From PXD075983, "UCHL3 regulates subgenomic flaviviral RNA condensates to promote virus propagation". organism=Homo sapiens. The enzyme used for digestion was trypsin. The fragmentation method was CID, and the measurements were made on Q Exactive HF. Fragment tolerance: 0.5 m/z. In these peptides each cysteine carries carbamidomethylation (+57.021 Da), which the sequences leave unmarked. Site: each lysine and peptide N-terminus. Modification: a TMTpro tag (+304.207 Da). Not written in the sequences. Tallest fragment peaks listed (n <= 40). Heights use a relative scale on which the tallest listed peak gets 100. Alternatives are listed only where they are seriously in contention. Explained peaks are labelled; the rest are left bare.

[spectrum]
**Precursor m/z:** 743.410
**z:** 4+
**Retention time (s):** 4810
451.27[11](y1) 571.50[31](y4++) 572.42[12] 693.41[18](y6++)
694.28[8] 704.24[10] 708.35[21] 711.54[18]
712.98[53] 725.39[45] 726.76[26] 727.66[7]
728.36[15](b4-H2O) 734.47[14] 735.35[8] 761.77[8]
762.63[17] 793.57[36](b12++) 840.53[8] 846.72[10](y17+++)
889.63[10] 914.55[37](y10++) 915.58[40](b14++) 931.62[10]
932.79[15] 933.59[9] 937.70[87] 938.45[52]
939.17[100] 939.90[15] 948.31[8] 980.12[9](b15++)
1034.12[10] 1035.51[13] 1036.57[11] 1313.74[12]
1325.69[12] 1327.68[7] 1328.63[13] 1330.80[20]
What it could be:
* ELAQIAGRPTEDEDEKEK (prob. 0.90)
Modified residues: only the fixed ones
Theoretical neutral mass: 2969.6127 Da
Intensity explained: 24%
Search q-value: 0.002
Species: Homo sapiens
Residues the ladder does not order: L2-R8, P9-D12, E13-D14, K16-E17